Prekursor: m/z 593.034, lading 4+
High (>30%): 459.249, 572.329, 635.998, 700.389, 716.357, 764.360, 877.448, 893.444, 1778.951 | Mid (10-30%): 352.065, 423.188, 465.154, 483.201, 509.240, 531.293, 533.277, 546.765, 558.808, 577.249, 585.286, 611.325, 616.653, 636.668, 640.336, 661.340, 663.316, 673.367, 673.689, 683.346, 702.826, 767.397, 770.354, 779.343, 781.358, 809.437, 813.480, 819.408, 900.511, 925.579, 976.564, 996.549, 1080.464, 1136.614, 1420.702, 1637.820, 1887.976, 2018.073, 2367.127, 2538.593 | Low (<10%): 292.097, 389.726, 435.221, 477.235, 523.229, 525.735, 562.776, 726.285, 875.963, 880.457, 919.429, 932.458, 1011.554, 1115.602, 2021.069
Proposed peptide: C[Cysteinyl]ELGPLHQQESQSLQLHFR (good, 90%)
Theoretical neutral mass: 2368.1052 Da; Intensity explained: 34%; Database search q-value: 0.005; Protein: Integrin alpha-5 (ITGA5, P08648); Residues: 921-939; Taxon: Homo sapiens; Order taken from the database: H7-E10, S11-Q12, H17-R19
Marked peaks:
mz,ion
700.389,y5
572.329,y4
459.249,y3
716.357,y18^3+
616.653,y15^3+
465.154,b3
813.480,y6
673.367,y17^3+
1887.976,y16-NH3
1637.820,y13
352.065,b2
900.511,y7
2018.073,y17
819.408,y13^2+
1115.602,y9
1011.554,y8-NH3
523.229,int(HQQE)
875.963,y14^2+

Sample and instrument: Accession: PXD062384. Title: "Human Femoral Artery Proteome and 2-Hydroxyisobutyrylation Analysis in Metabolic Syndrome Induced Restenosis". Biological source: Homo sapiens. Digestion was done with trypsin. The data come from timsTOF Pro. The peak lists were processed by MaxQuant, which moves fragments of known charge to their 1+ m/z.